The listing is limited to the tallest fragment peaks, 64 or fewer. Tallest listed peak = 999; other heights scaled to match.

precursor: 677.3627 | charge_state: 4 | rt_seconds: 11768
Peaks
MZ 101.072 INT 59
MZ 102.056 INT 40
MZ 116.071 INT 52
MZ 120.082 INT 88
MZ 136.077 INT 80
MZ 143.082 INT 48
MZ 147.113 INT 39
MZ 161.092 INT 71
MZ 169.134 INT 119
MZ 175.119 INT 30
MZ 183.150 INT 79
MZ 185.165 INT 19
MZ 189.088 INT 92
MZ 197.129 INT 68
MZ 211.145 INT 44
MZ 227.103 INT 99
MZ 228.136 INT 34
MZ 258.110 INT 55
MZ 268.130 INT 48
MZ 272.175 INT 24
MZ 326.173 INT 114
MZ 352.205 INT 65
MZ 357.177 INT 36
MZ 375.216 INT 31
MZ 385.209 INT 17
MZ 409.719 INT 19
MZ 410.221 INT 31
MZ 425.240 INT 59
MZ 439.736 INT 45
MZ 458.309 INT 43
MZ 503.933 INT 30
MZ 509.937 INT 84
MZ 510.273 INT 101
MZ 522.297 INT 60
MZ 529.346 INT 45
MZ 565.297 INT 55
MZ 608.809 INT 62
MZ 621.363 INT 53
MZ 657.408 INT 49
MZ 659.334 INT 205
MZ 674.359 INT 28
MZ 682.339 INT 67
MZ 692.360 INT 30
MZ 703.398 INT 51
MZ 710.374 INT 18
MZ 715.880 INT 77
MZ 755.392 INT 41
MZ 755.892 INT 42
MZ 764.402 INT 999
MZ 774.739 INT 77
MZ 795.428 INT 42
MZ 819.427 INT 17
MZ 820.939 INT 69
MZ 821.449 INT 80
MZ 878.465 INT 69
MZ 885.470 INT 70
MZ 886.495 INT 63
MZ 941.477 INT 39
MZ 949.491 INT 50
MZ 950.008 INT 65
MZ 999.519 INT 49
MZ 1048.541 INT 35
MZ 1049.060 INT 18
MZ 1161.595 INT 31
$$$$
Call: STPVPEVVQELPLTSPVDDFRQPR
Estimated probability: 99%
Modified residues: none
Formula: C120H192N32O39
Calculated monoisotopic mass: 2705.4024 Da
Error: +7.1 ppm
Share of listed intensity explained: 77%
Neutral mass: 2705.422 Da
Order not shown by the fragments: S1-T2, P3-V4, P5-V7, P16-D18, F20-Q22
Identified fragments:
mz,ion
175.119,y1
272.175,y2
703.398,y5
352.205,y5 2+
409.719,y6 2+
565.297,y9 2+
608.809,y10 2+
659.334,y11 2+
715.880,y12 2+
764.402,y13 2+
509.937,y13 3+
820.939,y14 2+
885.470,y15 2+
949.491,y16 2+
1161.595,y20 2+
774.739,y20 3+
189.088,b2
385.209,b4
710.374,b7
755.392,y13-H2O 2+
755.892,y13-NH3 2+
268.130,b3-H2O
692.360,b7-H2O
161.092,a2
169.134,PV-CO internal
183.150,LP-CO internal
197.129,PV internal
211.145,LP internal
227.103,PE internal
228.136,VQ internal
258.110,QE internal
326.173,VPE internal
357.177,VQE internal
425.240,VPEV internal
522.297,PVPEV internal
621.363,PVPEVV internal
682.339,PEVVQE internal
101.072,immonium Q
102.056,immonium E
120.082,immonium F
510.273,y13 3+ iso1

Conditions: Source species: Homo sapiens. Experimental condition: material: colorectal tissue, microdissected cells (FFPE); clinical group: adenoma. enzyme=trypsin. Fragmentation method: HCD.